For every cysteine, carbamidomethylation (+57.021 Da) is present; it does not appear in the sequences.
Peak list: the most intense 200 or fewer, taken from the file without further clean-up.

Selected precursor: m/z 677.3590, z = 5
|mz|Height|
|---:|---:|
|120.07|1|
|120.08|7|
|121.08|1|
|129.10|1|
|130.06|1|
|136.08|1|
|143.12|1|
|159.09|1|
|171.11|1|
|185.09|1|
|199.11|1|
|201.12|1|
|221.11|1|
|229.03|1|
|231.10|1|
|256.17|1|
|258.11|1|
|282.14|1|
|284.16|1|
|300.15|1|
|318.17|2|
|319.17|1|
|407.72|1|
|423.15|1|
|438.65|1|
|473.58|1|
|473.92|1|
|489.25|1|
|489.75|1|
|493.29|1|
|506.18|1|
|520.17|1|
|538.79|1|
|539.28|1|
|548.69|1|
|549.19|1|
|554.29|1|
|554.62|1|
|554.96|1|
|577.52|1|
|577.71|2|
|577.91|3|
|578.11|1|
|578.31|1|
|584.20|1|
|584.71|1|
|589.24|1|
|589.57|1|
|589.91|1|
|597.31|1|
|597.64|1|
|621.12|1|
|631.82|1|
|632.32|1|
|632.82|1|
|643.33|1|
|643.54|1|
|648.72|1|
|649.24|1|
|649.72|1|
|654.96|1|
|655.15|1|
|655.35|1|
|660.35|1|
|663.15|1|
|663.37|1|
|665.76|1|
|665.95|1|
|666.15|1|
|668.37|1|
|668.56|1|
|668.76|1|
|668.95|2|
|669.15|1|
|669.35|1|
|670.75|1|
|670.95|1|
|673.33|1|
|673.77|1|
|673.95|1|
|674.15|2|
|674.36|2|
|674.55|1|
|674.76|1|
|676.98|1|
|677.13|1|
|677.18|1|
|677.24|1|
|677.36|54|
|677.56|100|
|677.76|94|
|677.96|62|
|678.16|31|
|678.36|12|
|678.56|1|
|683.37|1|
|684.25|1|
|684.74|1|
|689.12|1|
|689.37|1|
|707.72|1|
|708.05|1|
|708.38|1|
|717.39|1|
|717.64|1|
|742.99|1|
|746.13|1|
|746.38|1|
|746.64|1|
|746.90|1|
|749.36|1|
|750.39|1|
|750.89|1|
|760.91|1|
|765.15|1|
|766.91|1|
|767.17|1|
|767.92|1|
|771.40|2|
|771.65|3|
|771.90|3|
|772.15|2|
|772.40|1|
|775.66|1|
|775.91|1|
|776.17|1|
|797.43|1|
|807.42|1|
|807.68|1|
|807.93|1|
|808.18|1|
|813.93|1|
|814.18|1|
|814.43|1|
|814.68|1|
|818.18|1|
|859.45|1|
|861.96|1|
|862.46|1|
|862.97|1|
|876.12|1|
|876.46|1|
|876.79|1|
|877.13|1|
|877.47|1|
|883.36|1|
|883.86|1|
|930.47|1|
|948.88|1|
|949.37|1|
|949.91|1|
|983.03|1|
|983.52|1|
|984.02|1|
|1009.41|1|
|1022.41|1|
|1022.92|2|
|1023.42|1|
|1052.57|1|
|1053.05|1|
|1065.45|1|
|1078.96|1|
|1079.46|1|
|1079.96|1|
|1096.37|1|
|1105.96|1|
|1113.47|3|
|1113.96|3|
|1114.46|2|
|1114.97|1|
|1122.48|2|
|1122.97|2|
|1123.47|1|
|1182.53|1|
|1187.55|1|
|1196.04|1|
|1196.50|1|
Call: (ac)-AGLTDLQRLQARVEELERWVYGPGGARGSR
Conf.: good, 90%
Alternatives: nothing close
Modifications: acetylation on the N-terminus; Elemental formula: C146H236N48O45; Share of listed intensity explained: 70%; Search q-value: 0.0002; Protein match: Dynactin subunit 3 (DCTN3, O75935); Protein positions: 2-31; Organism: Homo sapiens; Precursor neutral mass: 3381.759 Da; Order not shown by the fragments: A1-L3, T4-R12, V13-E14, L16-E17, G24-R30
Matched peaks: 677.56: prec^5 isotope | 677.76: prec^5 2nd isotope | 677.96: prec^5 3rd isotope | 677.36: prec^5 | 674.36: prec-NH3^5 2nd isotope | 674.15: prec-NH3^5 isotope | 631.82: y12++ | 708.05: b18+++ isotope | 554.62: y15+++ isotope | 554.29: y15+++ | 673.95: prec-NH3^5 | 876.79: b22+++ 2nd isotope | 876.46: b22+++ isotope | 489.25: y10++ | 814.43: y9 | 708.38: b18+++ 2nd isotope | 136.08: immonium Y | 473.58: y13+++ | 707.72: b18+++ | 632.32: y12++ isotope | 861.96: b15++ | 407.72: y9++ | 983.52: b17++ isotope | 876.12: b22+++ | 473.92: y13+++ isotope | 597.31: y16+++ | 643.33: y7-NH3 | 673.77: prec-H2O^5 | 554.96: y15+++ 2nd isotope | 538.79: y11++ | 660.35: y7 | 597.64: y16+++ isotope | 797.43: b14++ | 489.75: y10++ isotope | 1052.57: b18-NH3++ | 877.13: b22+++ 3rd isotope | 983.03: b17++ | 159.09: immonium W | 284.16: b3 | 256.17: a3 | 683.37: b12++ | 984.02: b17++ 2nd isotope | 673.33: y18+++

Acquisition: The biological material was derived from Homo sapiens. Conditions of this sample: material: frontal cortex; clinical group: Alzheimer's disease. The proteins underwent Lys-N digestion. The measurements used Orbitrap Eclipse as the mass spectrometer and HCD for fragmentation.